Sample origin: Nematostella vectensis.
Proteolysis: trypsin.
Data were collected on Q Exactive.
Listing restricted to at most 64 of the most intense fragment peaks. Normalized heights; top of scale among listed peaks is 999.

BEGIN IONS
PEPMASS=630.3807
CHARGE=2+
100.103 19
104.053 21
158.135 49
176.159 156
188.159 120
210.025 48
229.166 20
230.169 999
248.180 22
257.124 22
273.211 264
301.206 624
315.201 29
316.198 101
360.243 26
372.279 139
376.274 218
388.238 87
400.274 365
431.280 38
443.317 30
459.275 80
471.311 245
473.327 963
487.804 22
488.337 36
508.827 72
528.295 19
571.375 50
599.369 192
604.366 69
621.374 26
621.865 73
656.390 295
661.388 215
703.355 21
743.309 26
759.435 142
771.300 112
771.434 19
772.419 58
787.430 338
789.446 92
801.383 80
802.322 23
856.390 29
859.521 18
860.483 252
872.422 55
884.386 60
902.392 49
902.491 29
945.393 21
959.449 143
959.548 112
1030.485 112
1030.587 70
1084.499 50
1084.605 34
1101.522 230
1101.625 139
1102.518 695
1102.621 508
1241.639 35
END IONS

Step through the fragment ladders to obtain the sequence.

Precursor neutral mass is 1258.747 Da (m/z 630.3807, charge state 2+).

The y ladder begins at 19.018 (water plus a proton) and is read from the C-terminus:
y1 376.274: +357.256 = K(+229.16)
y2 473.327: +97.053 = P
y3 604.366: +131.039 = M
y4 661.388: +57.022 = G
y5 789.446: +128.058 = Q
y6 860.483: +71.037 = A
y7 959.548: +99.065 = V
End of the y ladder to MH+: 300.21 = A with the terminal +229.16

b series from the N-terminal end, starting value H+ (1.007):
b1 301.206: +300.199 = A with the terminal +229.16
b2 400.274: +99.068 = V
b3 471.311: +71.037 = A
b4 599.369: +128.058 = Q
b5 656.390: +57.021 = G
b6 787.430: +131.040 = M
Gap between the last b ion and the whole peptide (MH+, less water): 454.31 = tentatively K(+229.16) + P, order unknown

Match = (tmt)-AVAQGMPK(tmt), mass (calc.) = 1258.747 Da.

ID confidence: 99%
Marked peaks:
- Imm-M, 104.053
- intact tag, 230.169
- internal-AQG, 257.124
- a1, 273.211
- b1, 301.206
- a2, 372.279
- y1, 376.274
- b2, 400.274
- a3, 443.317
- b3, 471.311
- y2, 473.327
- a4, 571.375
- b4, 599.369
- y3, 604.366
- precursor-18(2+), 621.374
- precursor-17(2+), 621.865
- b5, 656.390
- y4, 661.388
- a6, 759.435
- y5-17, 772.419
- b6, 787.430
- y5, 789.446
- y6, 860.483
- y7, 959.548